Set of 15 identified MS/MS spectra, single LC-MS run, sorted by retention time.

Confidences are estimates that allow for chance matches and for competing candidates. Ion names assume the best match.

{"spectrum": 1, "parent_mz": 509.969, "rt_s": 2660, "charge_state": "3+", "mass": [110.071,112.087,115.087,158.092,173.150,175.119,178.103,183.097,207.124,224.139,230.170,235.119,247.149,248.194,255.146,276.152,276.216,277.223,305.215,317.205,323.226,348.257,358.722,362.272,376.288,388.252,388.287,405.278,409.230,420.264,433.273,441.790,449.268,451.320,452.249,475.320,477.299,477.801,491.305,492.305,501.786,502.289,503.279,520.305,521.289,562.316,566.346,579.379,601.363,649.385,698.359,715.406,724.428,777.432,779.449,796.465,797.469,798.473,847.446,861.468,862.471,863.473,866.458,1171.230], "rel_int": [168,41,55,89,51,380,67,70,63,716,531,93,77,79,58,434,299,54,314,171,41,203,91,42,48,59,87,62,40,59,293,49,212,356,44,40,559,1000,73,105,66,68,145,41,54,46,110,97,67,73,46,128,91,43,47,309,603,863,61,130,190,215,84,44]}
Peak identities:
  110.071 imm. H
  305.215 intact tag
  358.722 y3^2
  405.278 a1
  433.273 b1
  451.320 y1
  579.379 y2
  601.363 b3
  715.406 b4
  796.465 y4-17
Putative peptide: [TMTpro]-QPANPHQK[TMTpro] (0.90)
Mods: a TMTpro tag on the N-terminus and a TMTpro tag on K8
Backbone bonds with an ion: 6 of 7

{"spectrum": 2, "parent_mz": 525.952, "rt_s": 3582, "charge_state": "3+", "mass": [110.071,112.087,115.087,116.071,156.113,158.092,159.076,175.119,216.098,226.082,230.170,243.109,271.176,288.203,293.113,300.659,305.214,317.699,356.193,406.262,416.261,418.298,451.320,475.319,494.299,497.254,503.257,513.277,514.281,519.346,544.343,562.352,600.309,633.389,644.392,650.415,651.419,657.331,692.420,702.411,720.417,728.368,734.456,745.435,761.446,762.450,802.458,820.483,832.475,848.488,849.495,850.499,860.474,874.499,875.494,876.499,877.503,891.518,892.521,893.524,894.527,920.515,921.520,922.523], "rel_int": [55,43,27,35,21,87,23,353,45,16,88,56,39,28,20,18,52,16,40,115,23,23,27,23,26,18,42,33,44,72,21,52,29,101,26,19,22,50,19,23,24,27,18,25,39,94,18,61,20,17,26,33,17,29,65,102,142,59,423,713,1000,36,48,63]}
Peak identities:
  112.087 imm. R-17
  158.092 y1-17
  175.119 y1
  300.659 y6^2
  305.214 intact tag
  418.298 b1
  475.319 b2
  503.257 y5
  544.343 b3-18
  562.352 b3
  600.309 y6
  633.389 b4
  657.331 y7
  702.411 b5-18
  720.417 b5
  728.368 y8
Putative peptide: [TMTpro]-LGSASQAGPPGSSR (0.99)
Mods: a TMTpro tag on the N-terminus
Backbone bonds with an ion: 10 of 13

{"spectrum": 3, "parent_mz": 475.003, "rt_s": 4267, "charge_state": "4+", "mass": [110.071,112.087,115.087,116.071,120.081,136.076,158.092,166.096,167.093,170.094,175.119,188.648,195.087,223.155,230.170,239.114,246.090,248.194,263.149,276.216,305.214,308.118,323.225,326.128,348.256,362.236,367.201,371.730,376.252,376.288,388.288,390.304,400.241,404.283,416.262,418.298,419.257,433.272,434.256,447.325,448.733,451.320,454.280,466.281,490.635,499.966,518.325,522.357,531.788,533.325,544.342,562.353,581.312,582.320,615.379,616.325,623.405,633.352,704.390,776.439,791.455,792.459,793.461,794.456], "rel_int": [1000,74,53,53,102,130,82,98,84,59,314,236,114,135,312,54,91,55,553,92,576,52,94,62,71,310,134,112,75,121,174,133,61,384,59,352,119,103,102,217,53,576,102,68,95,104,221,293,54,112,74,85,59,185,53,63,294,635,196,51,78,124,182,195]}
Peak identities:
  110.071 imm. H
  305.214 intact tag
  326.128 internal MGH
  371.730 y4-18^2
  376.288 a1
  400.241 y5-18^2
  404.283 b1
  451.320 y1
  518.325 b2
  522.357 y2
  531.788 y7^2
  616.325 b3-17
  623.405 y3
  633.352 b3
  704.390 b4
Putative peptide: [TMTpro]-VNDAMNMGHTAK[TMTpro] (0.99)
Mods: a TMTpro tag on the N-terminus and a TMTpro tag on K12
Backbone bonds with an ion: 8 of 11

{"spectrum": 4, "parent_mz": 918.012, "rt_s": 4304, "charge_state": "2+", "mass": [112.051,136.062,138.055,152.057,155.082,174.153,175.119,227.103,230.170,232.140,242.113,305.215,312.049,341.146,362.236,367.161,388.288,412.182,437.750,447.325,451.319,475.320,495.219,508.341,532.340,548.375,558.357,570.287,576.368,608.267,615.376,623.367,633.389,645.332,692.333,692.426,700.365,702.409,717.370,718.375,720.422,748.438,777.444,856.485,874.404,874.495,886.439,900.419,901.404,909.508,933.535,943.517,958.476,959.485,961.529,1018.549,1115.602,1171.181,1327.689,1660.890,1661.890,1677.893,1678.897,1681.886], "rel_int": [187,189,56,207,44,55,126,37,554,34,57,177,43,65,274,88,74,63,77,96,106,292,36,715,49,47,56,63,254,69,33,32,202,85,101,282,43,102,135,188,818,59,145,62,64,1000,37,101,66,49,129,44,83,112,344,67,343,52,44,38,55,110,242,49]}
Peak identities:
  155.082 internal PG
  242.113 internal GSP
  305.215 intact tag
  362.236 b1
  367.161 internal PGPD
  447.325 a2
  451.319 y1
  475.320 b2
  508.341 y2
  548.375 a3
  558.357 b3-18
  576.368 b3
  615.376 b4-18
  623.367 y3
  633.389 b4
  692.426 a5
  702.409 b5-18
  720.422 b5
  777.444 y5
  856.485 b7-18
  874.495 b7
  933.535 a8
  943.517 b8-18
  961.529 b8
  1018.549 y8
  1115.602 b10
  1327.689 b12
Putative peptide: [TMTpro]-GLTGSPGSPGPDGK[TMTpro] (0.99)
Mods: a TMTpro tag on the N-terminus and a TMTpro tag on K14
Backbone bonds with an ion: 13 of 13

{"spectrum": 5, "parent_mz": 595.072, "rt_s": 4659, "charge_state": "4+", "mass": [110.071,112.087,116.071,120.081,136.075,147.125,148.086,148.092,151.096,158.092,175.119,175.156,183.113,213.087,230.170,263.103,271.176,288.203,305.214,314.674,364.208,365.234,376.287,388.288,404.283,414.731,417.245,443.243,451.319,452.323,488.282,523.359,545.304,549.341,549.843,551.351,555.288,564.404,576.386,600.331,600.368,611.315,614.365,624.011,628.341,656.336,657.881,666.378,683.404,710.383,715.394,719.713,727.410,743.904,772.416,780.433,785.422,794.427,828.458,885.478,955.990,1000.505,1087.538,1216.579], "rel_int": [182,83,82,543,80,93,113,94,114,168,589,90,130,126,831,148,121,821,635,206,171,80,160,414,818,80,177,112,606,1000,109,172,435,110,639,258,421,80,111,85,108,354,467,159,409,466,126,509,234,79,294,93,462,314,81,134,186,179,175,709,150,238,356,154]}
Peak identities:
  112.087 imm. R-17
  120.081 imm. F
  158.092 y1-17
  175.119 y1
  271.176 y2-17
  288.203 y2
  305.214 intact tag
  376.287 a1
  404.283 b1
  417.245 y3
  488.282 y4
  523.359 a2
  545.304 y5
  549.843 b4^2
  551.351 b2
  614.365 b5^2
  628.341 y6-64
  657.881 b6^2
  666.378 b3
  727.410 y7-64
  785.422 b9-17^2
  828.458 y8-64
  885.478 y9-64
Putative peptide: [TMTpro]-VFDK[TMTpro]ESNGTVM[Oxidation]GAELR (0.99)
Mods: a TMTpro tag on the N-terminus, a TMTpro tag on K4 and oxidation on M11
Backbone bonds with an ion: 11 of 15

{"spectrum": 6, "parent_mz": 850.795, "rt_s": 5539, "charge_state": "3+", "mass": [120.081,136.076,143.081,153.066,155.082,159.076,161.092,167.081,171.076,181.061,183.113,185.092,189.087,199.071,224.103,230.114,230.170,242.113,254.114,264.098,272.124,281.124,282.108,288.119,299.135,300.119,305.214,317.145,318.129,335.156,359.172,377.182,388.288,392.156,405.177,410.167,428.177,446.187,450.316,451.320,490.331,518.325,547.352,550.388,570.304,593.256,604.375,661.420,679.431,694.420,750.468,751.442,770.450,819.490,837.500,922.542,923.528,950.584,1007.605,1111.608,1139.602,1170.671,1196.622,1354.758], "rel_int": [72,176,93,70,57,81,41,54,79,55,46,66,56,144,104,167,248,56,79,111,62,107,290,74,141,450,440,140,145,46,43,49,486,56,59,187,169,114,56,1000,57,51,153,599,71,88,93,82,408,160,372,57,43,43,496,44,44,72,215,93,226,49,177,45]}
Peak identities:
  120.081 imm. F
  136.076 imm. Y
  155.082 internal GP
  159.076 internal SA
  167.081 internal PS-18
  185.092 internal PS
  189.087 a2
  199.071 b2-18
  224.103 internal GPS-18
  230.114 internal TQ
  242.113 internal GPS
  288.119 internal SAE
  299.135 internal STQ-18
  300.119 b3-18
  305.214 intact tag
  317.145 internal STQ
  318.129 b3
  359.172 internal TQF-18
  377.182 internal TQF
  405.177 internal GPSY
  428.177 b4-18
  446.187 b4
  451.320 y1
  490.331 internal K[TMTpro]G
  547.352 internal NK[TMTpro]
  550.388 y2
  570.304 b7^2
  593.256 b5
  604.375 internal NK[TMTpro]G
  661.420 y3-18
  679.431 y3
  694.420 internal FNK[TMTpro]
  750.468 y4
  751.442 internal FNK[TMTpro]G
  819.490 y5-18
  837.500 y5
  922.542 y12^2
  950.584 y6
  1007.605 y7
  1111.608 a7
  1139.602 b7
  1170.671 y8
  1196.622 b8
  1354.758 y10
Putative peptide: [Acetyl]-SSTQFNK[TMTpro]GPSYGLSAEVK[TMTpro] (0.99)
Mods: acetylation on the N-terminus, a TMTpro tag on K7 and a TMTpro tag on K18
Backbone bonds with an ion: 14 of 17

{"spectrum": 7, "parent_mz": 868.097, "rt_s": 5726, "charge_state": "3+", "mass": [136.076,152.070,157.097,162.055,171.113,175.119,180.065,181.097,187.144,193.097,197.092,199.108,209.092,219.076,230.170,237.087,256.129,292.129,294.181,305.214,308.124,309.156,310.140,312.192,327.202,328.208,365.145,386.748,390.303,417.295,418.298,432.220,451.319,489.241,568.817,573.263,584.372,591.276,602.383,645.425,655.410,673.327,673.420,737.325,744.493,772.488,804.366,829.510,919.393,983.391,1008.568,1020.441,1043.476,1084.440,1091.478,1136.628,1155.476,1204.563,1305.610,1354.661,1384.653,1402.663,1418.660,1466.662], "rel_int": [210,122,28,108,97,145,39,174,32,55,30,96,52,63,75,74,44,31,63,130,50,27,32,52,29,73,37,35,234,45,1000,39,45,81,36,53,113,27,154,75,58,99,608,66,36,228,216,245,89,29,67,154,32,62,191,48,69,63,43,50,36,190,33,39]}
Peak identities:
  136.076 imm. Y
  157.097 internal VG
  171.113 internal AV
  175.119 y1
  256.129 internal PSA
  292.129 internal YQ
  305.214 intact tag
  390.303 a1
  418.298 b1
  432.220 y3
  584.372 b3-18
  602.383 b3
  645.425 a4
  655.410 b4-18
  673.327 y6-64
  673.420 b4
  737.325 y6
  744.493 a5
  772.488 b5
  804.366 y7-64
  829.510 b6
  919.393 y8-64
  983.391 y8
  1020.441 y9-64
  1084.440 y9
  1091.478 y10-64
  1155.476 y10
  1204.563 y11-64
  1305.610 y12-64
  1418.660 y13-64
Putative peptide: [TMTpro]-IPSAVGYQP[Oxidation]TLATDMGTM[Oxidation]QER (0.85); or [TMTpro]-IPSAVGYQPTLATDM[Oxidation]GTM[Oxidation]QER (0.10)
The doubt is over which residue is modified.
Mods: a TMTpro tag on the N-terminus, oxidation on P9 and oxidation on M18
Backbone bonds with an ion: 11 of 20

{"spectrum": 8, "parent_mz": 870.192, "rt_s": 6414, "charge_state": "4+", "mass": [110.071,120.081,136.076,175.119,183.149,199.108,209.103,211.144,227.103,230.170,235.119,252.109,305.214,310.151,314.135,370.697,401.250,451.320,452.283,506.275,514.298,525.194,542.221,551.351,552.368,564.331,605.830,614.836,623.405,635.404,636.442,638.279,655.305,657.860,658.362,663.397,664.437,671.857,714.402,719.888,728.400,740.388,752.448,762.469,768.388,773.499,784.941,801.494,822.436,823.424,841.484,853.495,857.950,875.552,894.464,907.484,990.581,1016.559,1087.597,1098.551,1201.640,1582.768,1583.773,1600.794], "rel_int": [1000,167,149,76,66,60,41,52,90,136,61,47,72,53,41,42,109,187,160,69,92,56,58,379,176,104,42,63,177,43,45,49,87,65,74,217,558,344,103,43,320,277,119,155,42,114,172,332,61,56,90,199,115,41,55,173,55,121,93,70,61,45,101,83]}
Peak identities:
  110.071 imm. H
  120.081 imm. F
  136.076 imm. Y
  175.119 y1
  305.214 intact tag
  310.151 internal THA
  370.697 y6^2
  506.275 y4
  564.331 b3
  635.404 a4
  663.397 b4
  740.388 y6
  762.469 b5
  822.436 b14^2
  823.424 y7-64
  857.950 b15^2
  875.552 b6
  894.464 y8-64
  907.484 b16^2
  990.581 b7
  1098.551 y10-64
  1600.794 y14-64
Putative peptide: [TMTpro]-TTGVVLDSGDGVTHAVPIYEGFAM[Oxidation]PHSIMR (0.90)
Mods: a TMTpro tag on the N-terminus and oxidation on M24
Backbone bonds with an ion: 11 of 29
Probably co-isolated: [TMTpro]-FVIHPESNNLIIIETDHNAYTEATK[TMTpro] (4+, m/z 870.22): y1 451.320, b2 551.351, y2 552.368, y3 623.405, b3 664.437, y4 752.448, b4 801.494, y5 853.495, y6 1016.559, y7 1087.597, y8 1201.640

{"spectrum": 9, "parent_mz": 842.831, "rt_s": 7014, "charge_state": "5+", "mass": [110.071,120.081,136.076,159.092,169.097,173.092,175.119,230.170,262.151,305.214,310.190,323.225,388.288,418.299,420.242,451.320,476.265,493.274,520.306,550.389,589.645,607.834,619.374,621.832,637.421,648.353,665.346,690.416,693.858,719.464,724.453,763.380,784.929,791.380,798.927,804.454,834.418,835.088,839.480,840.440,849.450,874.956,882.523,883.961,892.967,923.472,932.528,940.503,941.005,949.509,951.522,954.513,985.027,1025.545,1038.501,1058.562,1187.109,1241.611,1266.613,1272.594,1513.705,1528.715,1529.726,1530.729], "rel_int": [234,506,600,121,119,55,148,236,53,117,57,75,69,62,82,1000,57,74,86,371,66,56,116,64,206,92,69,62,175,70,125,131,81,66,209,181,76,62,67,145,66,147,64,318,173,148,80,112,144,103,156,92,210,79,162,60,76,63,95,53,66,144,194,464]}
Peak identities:
  110.071 imm. H
  120.081 imm. F
  136.076 imm. Y
  173.092 internal AT
  305.214 intact tag
  420.242 y5^2
  451.320 y1
  520.306 b2
  550.389 y2
  619.374 b3
  621.832 b9^2
  637.421 y3
  665.346 b10^2
  690.416 b4
  693.858 b11^2
  724.453 y4
  798.927 b13^2
  804.454 b5
  839.480 y5
  840.440 b14-18^2
  849.450 b14^2
  883.961 b15-18^2
  892.967 b15^2
  940.503 b16-18^2
  941.005 b16-18^2 isotope
  949.509 b16^2
  951.522 b6
  954.513 y6
  985.027 b17^2
  1025.545 y7
  1058.562 b18^2
Putative peptide: [TMTpro]-TNVANFPGHSGPITSIAFSENGYYLATAADDSSVK[TMTpro] (0.99)
Mods: a TMTpro tag on the N-terminus and a TMTpro tag on K35
Backbone bonds with an ion: 21 of 34
Probably co-isolated: [TMTpro]-DLDDFQSWLSR (2+, m/z 843.43): y1 175.119, y2 262.151, b3 648.353, b4 763.380, y7 923.472, b6 1038.501, y10 1266.613

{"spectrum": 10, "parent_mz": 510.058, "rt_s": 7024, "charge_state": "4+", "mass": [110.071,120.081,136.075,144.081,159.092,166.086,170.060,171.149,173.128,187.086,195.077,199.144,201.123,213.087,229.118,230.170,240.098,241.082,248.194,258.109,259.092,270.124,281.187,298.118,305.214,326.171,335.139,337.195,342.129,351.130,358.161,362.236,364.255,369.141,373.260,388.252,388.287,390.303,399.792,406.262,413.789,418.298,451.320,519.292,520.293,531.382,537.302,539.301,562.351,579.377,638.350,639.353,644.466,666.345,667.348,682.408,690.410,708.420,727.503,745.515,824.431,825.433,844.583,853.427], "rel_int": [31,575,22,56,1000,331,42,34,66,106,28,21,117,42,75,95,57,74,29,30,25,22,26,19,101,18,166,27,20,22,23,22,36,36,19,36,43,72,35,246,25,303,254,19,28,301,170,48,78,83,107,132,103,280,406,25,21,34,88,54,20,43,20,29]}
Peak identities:
  305.214 intact tag
  358.161 internal VEE
  390.303 a1
  418.298 b1
  451.320 y1
  531.382 b2
  562.351 y2-17
  579.377 y2
  644.466 b3
  690.410 y3-18
  708.420 y3
  727.503 b4-18
  745.515 b4
  844.583 b5
Putative peptide: [TMTpro]-IIITVVEEQEQK[TMTpro] (0.99)
Mods: a TMTpro tag on the N-terminus and a TMTpro tag on K12
Backbone bonds with an ion: 8 of 11

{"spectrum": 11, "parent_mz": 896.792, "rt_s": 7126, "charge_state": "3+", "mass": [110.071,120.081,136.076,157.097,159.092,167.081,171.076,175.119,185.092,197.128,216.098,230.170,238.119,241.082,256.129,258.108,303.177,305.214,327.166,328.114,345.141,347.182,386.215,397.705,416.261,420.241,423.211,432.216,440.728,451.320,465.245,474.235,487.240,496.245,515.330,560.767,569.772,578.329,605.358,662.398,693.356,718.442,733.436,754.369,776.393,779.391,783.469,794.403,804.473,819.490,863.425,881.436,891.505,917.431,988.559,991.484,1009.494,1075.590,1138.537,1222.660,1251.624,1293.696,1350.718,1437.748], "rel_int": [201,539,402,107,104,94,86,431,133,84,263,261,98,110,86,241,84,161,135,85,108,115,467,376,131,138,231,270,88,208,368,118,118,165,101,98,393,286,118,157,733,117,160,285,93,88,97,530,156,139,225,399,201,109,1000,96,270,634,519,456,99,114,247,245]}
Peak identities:
  120.081 imm. F
  157.097 internal SP-28
  167.081 internal SP-18
  175.119 y1
  185.092 internal SP
  216.098 internal SQ
  238.119 internal PSA-18
  256.129 internal PSA
  258.108 internal QE
  303.177 y2
  305.214 intact tag
  327.166 internal PSAA
  345.141 internal SQE
  416.261 y3
  465.245 b1
  474.235 internal PSAAF
  515.330 y4
  578.329 b2
  662.398 y5
  693.356 b3
  733.436 y6
  776.393 b4-18
  794.403 b4
  804.473 y7
  863.425 b5-18
  881.436 b5
  891.505 y8
  988.559 y9
  991.484 b6-18
  1009.494 b6
  1075.590 y10
  1138.537 b7
  1222.660 y11
  1251.624 b8
  1293.696 y12
  1350.718 y13
  1437.748 y14
Putative peptide: [TMTpro]-C[Carbamidomethyl]LDTSQELSGAFSPSAAFVLQR (0.99)
Mods: a TMTpro tag on the N-terminus and carbamidomethylation on C1
Backbone bonds with an ion: 21 of 21

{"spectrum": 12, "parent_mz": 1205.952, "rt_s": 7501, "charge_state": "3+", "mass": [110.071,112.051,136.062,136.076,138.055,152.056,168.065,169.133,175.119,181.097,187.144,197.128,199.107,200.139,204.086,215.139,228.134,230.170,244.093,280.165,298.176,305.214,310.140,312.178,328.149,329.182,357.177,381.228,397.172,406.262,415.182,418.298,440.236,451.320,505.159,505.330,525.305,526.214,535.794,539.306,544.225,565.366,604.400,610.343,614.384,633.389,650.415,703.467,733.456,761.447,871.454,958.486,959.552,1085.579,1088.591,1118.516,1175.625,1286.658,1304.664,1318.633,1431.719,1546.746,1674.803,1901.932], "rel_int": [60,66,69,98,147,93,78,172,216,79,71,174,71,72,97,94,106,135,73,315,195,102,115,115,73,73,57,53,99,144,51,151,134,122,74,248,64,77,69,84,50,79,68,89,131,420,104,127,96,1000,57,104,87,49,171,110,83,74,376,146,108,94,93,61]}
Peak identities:
  110.071 imm. H
  169.133 internal PV-28
  175.119 y1
  181.097 internal PT-18
  187.144 internal TI-28
  197.128 internal PV
  199.107 internal PT
  200.139 internal VQ-28
  215.139 internal TI
  228.134 internal VQ
  244.093 internal QD
  280.165 internal PVT-18
  298.176 internal PVT
  305.214 intact tag
  310.140 internal PTE-18
  312.178 y2
  328.149 internal PTE
  329.182 internal TIN
  357.177 internal IQD
  406.262 b1
  415.182 internal PTES
  440.236 y3
  505.330 b2
  525.305 internal PVTIN
  539.306 y4
  544.225 internal PTESE
  610.343 y5
  633.389 b3
  733.456 a4
  761.447 b4
  871.454 y7
  958.486 y8
  959.552 b6
  1088.591 b7
  1118.516 y9
  1175.625 b8
  1286.658 b9-18
  1304.664 b9
  1318.633 y11
  1431.719 y12
  1546.746 y13
  1674.803 y14
  1901.932 y16
Putative peptide: [TMTpro]-TVQQPTESEPVTINIQDLLSC[Carbamidomethyl]SNFAVQHR (0.99)
Mods: a TMTpro tag on the N-terminus and carbamidomethylation on C21
Backbone bonds with an ion: 21 of 28

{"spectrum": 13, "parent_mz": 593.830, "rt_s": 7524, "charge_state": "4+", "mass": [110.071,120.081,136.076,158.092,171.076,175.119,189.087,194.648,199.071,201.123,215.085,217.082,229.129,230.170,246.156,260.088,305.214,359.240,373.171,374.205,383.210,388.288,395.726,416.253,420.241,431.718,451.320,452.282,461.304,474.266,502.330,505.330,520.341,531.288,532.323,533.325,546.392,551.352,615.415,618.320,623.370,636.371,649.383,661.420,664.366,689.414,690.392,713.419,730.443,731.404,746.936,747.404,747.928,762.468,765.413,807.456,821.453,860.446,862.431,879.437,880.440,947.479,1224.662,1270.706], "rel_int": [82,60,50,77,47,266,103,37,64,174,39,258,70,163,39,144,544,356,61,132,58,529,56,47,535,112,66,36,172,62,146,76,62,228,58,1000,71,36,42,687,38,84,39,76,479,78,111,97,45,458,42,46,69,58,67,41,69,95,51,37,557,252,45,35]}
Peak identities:
  158.092 y1-17
  175.119 y1
  189.087 internal TD-28
  199.071 internal TD-18
  201.123 internal IS
  217.082 internal TD
  229.129 y2-17
  246.156 y2
  260.088 internal SGD
  305.214 intact tag
  359.240 y3
  373.171 internal ISGD
  420.241 b1
  474.266 y4
  502.330 internal K[TMTpro]S-18
  505.330 a2
  520.341 internal K[TMTpro]S
  531.288 y5
  533.325 b2
  546.392 internal LK[TMTpro]
  618.320 y6
  636.371 a3
  649.383 internal K[TMTpro]SE
  661.420 internal DLK[TMTpro]
  664.366 b3
  690.392 y10^2
  713.419 b7^2
  731.404 y7
  746.936 y11^2
  747.404 b4-18
  747.928 b8-18^2
  762.468 internal TDLK[TMTpro]
  765.413 b4
  821.453 b9^2
  860.446 y8
  862.431 b5-18
  880.440 b5
  947.479 y9
Putative peptide: [TMTpro]-DLMTDLK[TMTpro]SEISGDLAR (0.99)
Mods: a TMTpro tag on the N-terminus and a TMTpro tag on K7
Backbone bonds with an ion: 15 of 15

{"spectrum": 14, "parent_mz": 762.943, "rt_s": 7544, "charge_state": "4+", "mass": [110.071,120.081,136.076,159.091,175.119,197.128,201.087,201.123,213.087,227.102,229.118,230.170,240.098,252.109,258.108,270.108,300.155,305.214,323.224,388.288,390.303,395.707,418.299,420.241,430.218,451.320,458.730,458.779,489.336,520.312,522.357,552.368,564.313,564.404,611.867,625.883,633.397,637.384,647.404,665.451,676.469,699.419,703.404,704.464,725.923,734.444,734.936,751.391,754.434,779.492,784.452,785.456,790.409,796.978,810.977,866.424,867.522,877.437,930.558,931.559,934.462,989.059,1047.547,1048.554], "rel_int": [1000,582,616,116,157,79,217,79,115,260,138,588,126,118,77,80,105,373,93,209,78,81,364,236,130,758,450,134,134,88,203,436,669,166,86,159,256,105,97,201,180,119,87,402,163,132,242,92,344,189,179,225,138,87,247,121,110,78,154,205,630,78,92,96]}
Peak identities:
  110.071 imm. H
  305.214 intact tag
  420.241 b1
  451.320 y1
  458.779 y5^2
  552.368 y2
  611.867 b5^2
  665.451 y3
  725.923 b7^2
  754.434 b8^2
  779.492 y4
  810.977 b9^2
  867.522 b10^2
  989.059 b12^2
Putative peptide: [TMTpro]-DLQK[TMTpro]ELDGIIQDGVHNITK[TMTpro] (0.99)
Mods: a TMTpro tag on the N-terminus, a TMTpro tag on K4 and a TMTpro tag on K19
Backbone bonds with an ion: 12 of 18

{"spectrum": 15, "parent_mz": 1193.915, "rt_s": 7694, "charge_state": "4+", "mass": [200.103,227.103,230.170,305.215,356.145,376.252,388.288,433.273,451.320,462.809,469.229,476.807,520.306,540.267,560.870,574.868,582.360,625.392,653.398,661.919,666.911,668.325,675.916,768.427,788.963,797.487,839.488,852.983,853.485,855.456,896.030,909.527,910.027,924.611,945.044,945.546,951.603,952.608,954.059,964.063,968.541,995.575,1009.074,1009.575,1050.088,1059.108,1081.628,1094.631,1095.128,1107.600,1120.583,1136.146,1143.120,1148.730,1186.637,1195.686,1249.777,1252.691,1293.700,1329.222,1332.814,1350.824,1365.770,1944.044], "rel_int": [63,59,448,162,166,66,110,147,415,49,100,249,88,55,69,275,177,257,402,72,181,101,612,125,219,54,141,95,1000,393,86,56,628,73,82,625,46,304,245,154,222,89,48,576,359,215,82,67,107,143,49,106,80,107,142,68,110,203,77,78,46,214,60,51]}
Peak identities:
  200.103 internal AQ
  227.103 internal PE
  305.215 intact tag
  356.145 internal PEE
  433.273 b1
  451.320 y1
  469.229 internal PEEI
  476.807 b3^2
  520.306 b2
  540.267 internal PEEIA
  574.868 b5^2
  582.360 y2
  625.392 b6^2
  653.398 y3
  666.911 b7-18^2
  668.325 internal PEEIAQ
  675.916 b7^2
  768.427 y4
  788.963 b9^2
  853.485 b10^2
  855.456 y5
  910.027 b11^2
  924.611 a3
  945.546 b12^2
  952.608 b3
  964.063 y12^2
  968.541 y6
  1009.575 b13^2
  1050.088 y14^2
  1059.108 b14^2
  1081.628 y7
  1094.631 b15^2
  1095.128 b15^2 isotope
  1136.146 b16-18^2
  1148.730 b5
  1249.777 b6
  1252.691 y9
  1332.814 b7-18
  1350.824 b7
  1365.770 y10
Putative peptide: [TMTpro]-QSK[TMTpro]PVTTPEEIAQVATISANGDK[TMTpro]EIGNIISDAMK[TMTpro] (0.99)
Mods: a TMTpro tag on the N-terminus, a TMTpro tag on K3, a TMTpro tag on K23 and a TMTpro tag on K34
Backbone bonds with an ion: 24 of 33

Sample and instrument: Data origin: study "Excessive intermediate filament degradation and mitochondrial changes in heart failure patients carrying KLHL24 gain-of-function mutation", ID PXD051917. Organism of origin: Homo sapiens. The digest was prepared with trypsin. Which instrument and fragmentation? Orbitrap Exploris 480 and HCD.